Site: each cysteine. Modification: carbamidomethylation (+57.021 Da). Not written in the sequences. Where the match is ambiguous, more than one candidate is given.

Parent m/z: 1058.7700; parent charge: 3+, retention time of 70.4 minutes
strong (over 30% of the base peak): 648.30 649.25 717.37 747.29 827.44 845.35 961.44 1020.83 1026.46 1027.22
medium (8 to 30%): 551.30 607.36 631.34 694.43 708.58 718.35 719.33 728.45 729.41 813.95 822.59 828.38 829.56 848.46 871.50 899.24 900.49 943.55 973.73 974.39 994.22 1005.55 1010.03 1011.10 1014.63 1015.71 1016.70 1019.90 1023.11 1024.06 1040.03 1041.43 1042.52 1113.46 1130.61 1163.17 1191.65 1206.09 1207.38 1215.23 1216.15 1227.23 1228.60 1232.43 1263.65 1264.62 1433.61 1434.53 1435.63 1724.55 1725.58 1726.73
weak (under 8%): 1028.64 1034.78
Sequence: QREM(+15.99)LLEDVGS(+79.97)EEEPEEDDEAPFQEK (prob. 0.90)
Modified residues: oxidation on M4 and phosphorylation on S11; Matched intensity: 38%; Bonds covered: 8 of 25; From protein: Nuclear ubiquitous casein and cyclin-dependent kinase substrate 1 (Nucks1, Q80XU3); Stretches of unproven order: Q1-V9, S11-E14, P15-E16, E17-D19, F23-K26
Peak assignments:
551.30 → y4
631.34 → y5-NH3
648.30 → y5
717.37 → y12++
719.33 → y6
822.59 → b14-H3PO4++
848.46 → y7
871.50 → b14++
994.22 → y16++
1023.11 → y17++
1026.46 → prec-H3PO4+++
1040.03 → b17-H2O++
1130.61 → b9
1207.38 → y10
1215.23 → b21-H3PO4++
1228.60 → b20++
1263.65 → b22-H3PO4++
1433.61 → y12
1434.53 → y12 13C

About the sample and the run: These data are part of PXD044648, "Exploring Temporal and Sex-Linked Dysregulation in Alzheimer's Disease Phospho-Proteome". Species: Mus musculus. Proteolysis: trypsin. MS instrument: LTQ Orbitrap Elite | fragmentation: CID. Low-resolution MS/MS; allow 0.5 m/z on fragment masses.